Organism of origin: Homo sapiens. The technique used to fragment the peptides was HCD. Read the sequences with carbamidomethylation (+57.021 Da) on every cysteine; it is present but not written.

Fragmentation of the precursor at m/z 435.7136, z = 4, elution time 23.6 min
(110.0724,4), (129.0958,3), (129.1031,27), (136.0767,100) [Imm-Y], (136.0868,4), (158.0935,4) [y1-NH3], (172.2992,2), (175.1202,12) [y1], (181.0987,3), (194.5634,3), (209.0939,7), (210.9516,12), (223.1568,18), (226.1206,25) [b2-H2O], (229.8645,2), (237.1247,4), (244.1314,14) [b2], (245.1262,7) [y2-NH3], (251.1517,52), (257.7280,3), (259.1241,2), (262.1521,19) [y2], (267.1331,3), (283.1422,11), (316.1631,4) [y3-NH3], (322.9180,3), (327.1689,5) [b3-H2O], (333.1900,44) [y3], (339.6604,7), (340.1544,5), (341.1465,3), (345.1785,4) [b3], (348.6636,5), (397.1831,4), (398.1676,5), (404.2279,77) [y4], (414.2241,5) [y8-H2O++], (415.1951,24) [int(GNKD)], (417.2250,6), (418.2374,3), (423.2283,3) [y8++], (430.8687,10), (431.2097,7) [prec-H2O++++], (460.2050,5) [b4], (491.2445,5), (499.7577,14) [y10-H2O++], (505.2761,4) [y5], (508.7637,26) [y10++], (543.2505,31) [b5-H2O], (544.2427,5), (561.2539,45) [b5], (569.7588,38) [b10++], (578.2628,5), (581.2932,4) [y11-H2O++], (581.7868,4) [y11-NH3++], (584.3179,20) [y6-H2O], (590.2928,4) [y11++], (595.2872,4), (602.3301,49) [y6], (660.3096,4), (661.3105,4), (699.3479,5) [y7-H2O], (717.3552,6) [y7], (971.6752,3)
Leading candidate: DKTDTYGNKDPTAASR [0.99]
Modifications: none
Elemental formula: C71H114N22O29
Precursor error: +7.5 ppm
Intensity explained: 72%
Bond coverage: 13 of 15
Source protein: tRNA wybutosine-synthesizing protein 5 (TYW5, A2RUC4)
Protein positions: 259-274
Order not fixed by the main ion series: D1-K2, G7-N8